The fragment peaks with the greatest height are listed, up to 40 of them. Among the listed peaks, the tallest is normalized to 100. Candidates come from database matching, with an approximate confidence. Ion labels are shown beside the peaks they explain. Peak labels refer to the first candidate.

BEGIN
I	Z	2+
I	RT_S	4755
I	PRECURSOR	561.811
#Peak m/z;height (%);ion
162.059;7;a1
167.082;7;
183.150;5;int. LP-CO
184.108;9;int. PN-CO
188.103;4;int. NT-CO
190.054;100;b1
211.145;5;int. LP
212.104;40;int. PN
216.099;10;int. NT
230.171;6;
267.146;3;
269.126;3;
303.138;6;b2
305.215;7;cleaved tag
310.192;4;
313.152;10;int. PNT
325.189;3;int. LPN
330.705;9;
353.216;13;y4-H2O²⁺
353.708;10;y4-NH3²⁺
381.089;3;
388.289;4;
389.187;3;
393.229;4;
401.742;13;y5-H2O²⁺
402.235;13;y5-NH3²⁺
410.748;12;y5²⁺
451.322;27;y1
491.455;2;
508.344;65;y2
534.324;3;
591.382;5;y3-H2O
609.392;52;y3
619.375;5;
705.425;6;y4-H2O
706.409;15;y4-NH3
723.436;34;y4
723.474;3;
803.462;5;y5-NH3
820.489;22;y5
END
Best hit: (+42.01)-M(+15.99)LPNTGK(+304.21)
Assignment confidence: near certain, 99%
Modifications: acetylation on the N-terminus, oxidation on M1 and a TMTpro tag on K7
Chemical formula: C42[13C]7H84N10[15N]2O15S
Theoretical neutral mass: 1121.6075 Da
Intensity explained: 90%
Cleavages seen: 6 of 6

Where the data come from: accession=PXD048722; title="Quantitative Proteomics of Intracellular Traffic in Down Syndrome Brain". The biological source of the sample is Mus musculus. The study asks whether chronic fluoxetine treatment in young adulthood changes the synaptic proteome of the cerebral cortex in the Ts65Dn Down syndrome mouse model compared with euploid littermates. Male trisomic and euploid mice received fluoxetine or water from 28 to 88 days of age (4 per group), and synaptic fractions were compared by multiplexed quantitative proteomics. Sample details: strain: Ts65Dn x B6C3F1 offspring; material: cerebral cortex synaptic fraction; extract: Triton-insoluble synaptic fraction. Protein cleavage by trypsin. Data were collected on Orbitrap Fusion.